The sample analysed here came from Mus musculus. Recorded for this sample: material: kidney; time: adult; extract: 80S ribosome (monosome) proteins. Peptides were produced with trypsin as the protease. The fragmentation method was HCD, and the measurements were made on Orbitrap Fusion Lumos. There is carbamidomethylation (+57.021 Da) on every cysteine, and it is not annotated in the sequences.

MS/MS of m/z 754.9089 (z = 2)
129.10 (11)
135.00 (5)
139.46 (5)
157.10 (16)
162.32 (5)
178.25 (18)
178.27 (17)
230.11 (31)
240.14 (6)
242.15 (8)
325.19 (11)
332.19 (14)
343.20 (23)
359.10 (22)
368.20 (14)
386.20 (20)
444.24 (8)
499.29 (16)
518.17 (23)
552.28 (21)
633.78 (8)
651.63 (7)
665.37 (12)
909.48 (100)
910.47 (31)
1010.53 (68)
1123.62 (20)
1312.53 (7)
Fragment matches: 332.19 is y4, 552.28 is y6 +GY, 665.37 is y7 +I, 909.48 is y9 +PF, 1010.53 is y10 +T, 1123.62 is y11 +L, 157.10 is b1 +(+43.01)-I, 386.20 is b3 +TQ, 499.29 is b4 +L, 240.14 is b2-H2O, 368.20 is b3-H2O, 129.10 is a1, 230.11 is internal-TQ, 242.15 is internal-QL, 325.19 is internal-TQL-H2O, 343.20 is internal-TQL, 444.24 is internal-TQLT
Call: (+43.01)-ITQLTPFIGYAGGK
Est. probability: 0.90
Chemical formula: C70H109N17O20
Calculated monoisotopic mass: 1507.8035 Da
Precursor error: -0.2 ppm
Intensity explained: 73%
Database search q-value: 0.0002
Organism: Mus musculus
Order not fixed by the main ion series: T2-Q3, P6-F7, G9-Y10, A11-K14